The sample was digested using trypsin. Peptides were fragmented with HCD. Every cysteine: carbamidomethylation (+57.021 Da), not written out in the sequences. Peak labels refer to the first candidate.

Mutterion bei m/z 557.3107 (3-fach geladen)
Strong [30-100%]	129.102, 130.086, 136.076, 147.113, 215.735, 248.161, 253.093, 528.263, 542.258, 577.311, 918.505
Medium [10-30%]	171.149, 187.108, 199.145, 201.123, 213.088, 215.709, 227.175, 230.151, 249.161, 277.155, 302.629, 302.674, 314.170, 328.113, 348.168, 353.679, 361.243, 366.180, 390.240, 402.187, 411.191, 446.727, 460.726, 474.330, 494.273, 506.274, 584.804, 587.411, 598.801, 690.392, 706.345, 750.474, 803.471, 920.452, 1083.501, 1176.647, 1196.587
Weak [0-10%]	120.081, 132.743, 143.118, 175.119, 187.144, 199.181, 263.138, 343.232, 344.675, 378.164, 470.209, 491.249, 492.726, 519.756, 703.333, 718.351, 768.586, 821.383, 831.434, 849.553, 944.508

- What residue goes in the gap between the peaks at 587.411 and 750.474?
  The gap is 163.063, which matches tyrosine (Y), residue mass 163.063.

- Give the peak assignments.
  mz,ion
147.113,y_1 +K
248.161,y_2 +T
361.243,y_3 +L
474.330,y_4 +I
587.411,y_5 +I
750.474,y_6 +Y
849.553,y_7 +V
1176.647,y_10 +PDD
253.093,b_2 +HD
366.180,b_3 +I
494.273,b_4 +K
706.345,b_6 +PD
353.679,b_6^2
821.383,b_7 +D
411.191,b_7^2
920.452,b_8 +V
460.726,b_8^2
1083.501,b_9 +Y
542.258,b_9^2
1196.587,b_10 +I
598.801,b_10^2
129.102,y_1-18
130.086,y_1-17
230.151,y_2-18
343.232,y_3-18
348.168,b_3-18
344.675,b_6-18^2
402.187,b_7-18^2
199.181,int. II-28
213.088,int. PD
227.175,int. II
249.161,int. YI-28
263.138,int. VY
277.155,int. YI
328.113,int. PDD
378.164,int. DVY
390.240,int. YII
491.249,int. DVYI
703.333,int. PDDVYI
136.076,imm(Y)

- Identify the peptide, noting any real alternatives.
  HDIKPDDVYIILTK (99%)

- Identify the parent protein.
  Actin modulator protein (EmuJ_000882500, A0A068Y8T5), residues 340 to 353 (not unique: other genes encoding it, 1).

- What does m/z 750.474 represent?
  m/z 750.474 is due to y_6, that is, the last 6 residues (YIILTK), charge 1+.

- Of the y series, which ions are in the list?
  y1, y2, y3, y4, y5, y6, y7 and y10.